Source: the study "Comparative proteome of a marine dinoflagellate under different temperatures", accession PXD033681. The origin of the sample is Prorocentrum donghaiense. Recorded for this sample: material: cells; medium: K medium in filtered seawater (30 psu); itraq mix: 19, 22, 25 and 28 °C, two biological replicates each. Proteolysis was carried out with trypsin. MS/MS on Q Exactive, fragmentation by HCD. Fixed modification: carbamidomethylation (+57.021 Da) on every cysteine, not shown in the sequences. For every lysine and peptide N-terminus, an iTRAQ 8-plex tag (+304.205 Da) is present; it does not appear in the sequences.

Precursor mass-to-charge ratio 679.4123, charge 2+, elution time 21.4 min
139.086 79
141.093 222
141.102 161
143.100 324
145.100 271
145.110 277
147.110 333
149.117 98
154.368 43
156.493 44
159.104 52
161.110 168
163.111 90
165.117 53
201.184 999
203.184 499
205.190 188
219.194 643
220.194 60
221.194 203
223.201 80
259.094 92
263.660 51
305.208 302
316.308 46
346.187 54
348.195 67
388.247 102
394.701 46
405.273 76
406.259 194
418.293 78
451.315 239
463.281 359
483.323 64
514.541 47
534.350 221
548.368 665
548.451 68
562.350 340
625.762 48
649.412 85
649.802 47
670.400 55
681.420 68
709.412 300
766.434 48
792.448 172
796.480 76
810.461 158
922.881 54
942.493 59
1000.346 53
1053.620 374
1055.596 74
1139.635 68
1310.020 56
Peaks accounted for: tag ion (305.21) | b1 (406.26) | y1 (451.32) | b2 (463.28) | a3 (534.35) | y2 (548.37) | b3 (562.35) | y3 (649.41) | precursor-H2O++ (670.40) | a4 (681.42) | b4 (709.41) | b5-H2O (792.45) | y4 (796.48) | b5 (810.46)
Sequence: TGVFTPK
Estimated probability: 0.90
Formula: C49[13C]14H104N14[15N]2O16; Mass error: -9.3 ppm; Matched intensity: 33%; Measured neutral mass: 1356.810 Da